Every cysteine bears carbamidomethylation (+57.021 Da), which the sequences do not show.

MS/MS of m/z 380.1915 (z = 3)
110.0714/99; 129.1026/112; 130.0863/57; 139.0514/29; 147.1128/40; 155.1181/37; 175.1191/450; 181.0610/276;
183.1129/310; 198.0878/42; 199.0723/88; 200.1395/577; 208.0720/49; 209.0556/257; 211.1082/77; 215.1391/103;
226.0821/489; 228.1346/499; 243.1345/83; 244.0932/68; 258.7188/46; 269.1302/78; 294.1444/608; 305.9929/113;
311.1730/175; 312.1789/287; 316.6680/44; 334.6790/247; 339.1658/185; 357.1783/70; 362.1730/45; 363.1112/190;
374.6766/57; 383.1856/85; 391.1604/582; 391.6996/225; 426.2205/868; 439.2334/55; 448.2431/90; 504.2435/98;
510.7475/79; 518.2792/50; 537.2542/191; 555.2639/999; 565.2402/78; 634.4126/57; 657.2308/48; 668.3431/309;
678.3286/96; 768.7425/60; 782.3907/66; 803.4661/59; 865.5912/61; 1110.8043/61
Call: ENLNLENHR (very strong)
Molecular formula: C46H75N17O17
Precursor error: -0.0 ppm
Matched intensity: 61%
Bonds covered: 7 of 8
Organism: Homo sapiens
Precursor neutral mass: 1137.553 Da
Matched peaks:
110.0714/99 (imm(H)); 129.1026/112 (n/a); 130.0863/57 (n/a); 139.0514/29 (n/a); 147.1128/40 (n/a); 155.1181/37 (n/a); 175.1191/450 (y1); 181.0610/276 (n/a);
183.1129/310 (n/a); 198.0878/42 (n/a); 199.0723/88 (n/a); 200.1395/577 (internal NL-CO); 208.0720/49 (n/a); 209.0556/257 (n/a); 211.1082/77 (n/a); 215.1391/103 (internal LE-CO);
226.0821/489 (b2-H2O); 228.1346/499 (internal NL); 243.1345/83 (internal LE); 244.0932/68 (b2); 258.7188/46 (n/a); 269.1302/78 (y4-H2O++); 294.1444/608 (n/a); 305.9929/113 (n/a);
311.1730/175 (n/a); 312.1789/287 (y2); 316.6680/44 (n/a); 334.6790/247 (y5++); 339.1658/185 (b3-H2O); 357.1783/70 (b3); 362.1730/45 (n/a); 363.1112/190 (n/a);
374.6766/57 (n/a); 383.1856/85 (y6-NH3++); 391.1604/582 (n/a); 391.6996/225 (y6++); 426.2205/868 (y3); 439.2334/55 (y7-H2O++); 448.2431/90 (y7++); 504.2435/98 (n/a);
510.7475/79 (n/a); 518.2792/50 (n/a); 537.2542/191 (y4-H2O); 555.2639/999 (y4); 565.2402/78 (n/a); 634.4126/57 (n/a); 657.2308/48 (n/a); 668.3431/309 (y5);
678.3286/96 (n/a); 768.7425/60 (n/a); 782.3907/66 (y6); 803.4661/59 (n/a); 865.5912/61 (n/a); 1110.8043/61 (n/a)

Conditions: Taxonomy: Homo sapiens. The protease here was trypsin. Fragmentation technique: HCD.